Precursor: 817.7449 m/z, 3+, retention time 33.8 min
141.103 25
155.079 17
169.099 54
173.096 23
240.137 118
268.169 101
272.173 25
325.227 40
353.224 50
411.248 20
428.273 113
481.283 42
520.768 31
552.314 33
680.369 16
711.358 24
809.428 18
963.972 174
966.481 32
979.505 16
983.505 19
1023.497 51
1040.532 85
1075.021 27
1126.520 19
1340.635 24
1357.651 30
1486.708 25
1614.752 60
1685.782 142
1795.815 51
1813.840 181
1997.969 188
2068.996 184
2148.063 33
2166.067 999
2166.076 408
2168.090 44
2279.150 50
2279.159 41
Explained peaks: {"2166.067": "y21", "1997.969": "y19", "2068.996": "y20", "1813.840": "y17", "963.972": "y18^2", "1685.782": "y16", "240.137": "int(PAA)", "428.273": "y3", "268.169": "b3-H2O", "1040.532": "y10", "1614.752": "y15", "169.099": "int(PA)", "1023.497": "y10-NH3", "2279.150": "y22", "2148.063": "y21-H2O", "552.314": "int(PAALQA)", "966.481": "y9-NH3", "520.768": "y10^2", "1357.651": "y13", "1075.021": "y21-NH3^2", "272.173": "y2", "1486.708": "y14", "141.103": "int(PA-CO)", "1340.635": "y13-NH3", "711.358": "y6-NH3", "411.248": "y3-NH3", "983.505": "y9"}
Putative peptide: ATIPAALQAQESTEGPGTGQDRPR (99%)
Mods: none; Formula: C101H167N33O38; Theoretical neutral mass: 2450.2150 Da; Mass error: -0.9 ppm; Intensity explained: 78%; Precursor neutral mass: 2450.213 Da

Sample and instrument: Digestion of the proteins employed trypsin.